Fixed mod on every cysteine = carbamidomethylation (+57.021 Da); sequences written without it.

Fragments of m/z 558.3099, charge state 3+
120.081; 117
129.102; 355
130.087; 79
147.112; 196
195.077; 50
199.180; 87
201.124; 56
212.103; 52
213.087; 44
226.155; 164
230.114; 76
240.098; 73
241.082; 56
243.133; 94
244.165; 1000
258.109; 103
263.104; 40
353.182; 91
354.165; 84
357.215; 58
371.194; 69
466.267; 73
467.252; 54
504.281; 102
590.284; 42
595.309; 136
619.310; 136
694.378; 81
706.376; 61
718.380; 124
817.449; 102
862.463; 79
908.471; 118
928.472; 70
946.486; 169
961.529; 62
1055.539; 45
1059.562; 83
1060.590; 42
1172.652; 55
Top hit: QELIEVVDFLKDPK (almost certain)
PTMs: none
Theoretical neutral mass: 1671.9083 Da
Precursor mass error: -0.3 ppm
Backbone bonds with an ion: 7 of 13
Taxon: Streptococcus mutans
Peak labels: imm F (120.08), y1-H2O (129.10), y1-NH3 (130.09), y1 (147.11), int DP (213.09), y2-H2O (226.16), a2 (230.11), b2-H2O (240.10), b2-NH3 (241.08), int EL (243.13), y2 (244.17), b2 (258.11), int DF (263.10), b3-H2O (353.18), b3-NH3 (354.17), int LKD (357.22), b3 (371.19), b4-H2O (466.27), b4-NH3 (467.25), int DFLK (504.28), b5-H2O (595.31), b6-H2O (694.38), b12-H2O 2+ (706.38), y7 (862.46), b8-H2O (908.47), y8 (961.53), b9-H2O (1055.54), y9 (1060.59)

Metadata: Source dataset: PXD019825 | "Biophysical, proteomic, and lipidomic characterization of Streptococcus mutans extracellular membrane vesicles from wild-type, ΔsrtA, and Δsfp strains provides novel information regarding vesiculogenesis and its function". Taxon: Streptococcus mutans serotype C. Sample details: material: cytoplasmic membrane; medium: Terleckyj defined medium; genotype: sfp deletion. For digestion, trypsin was used. Acquired on Q Exactive HF.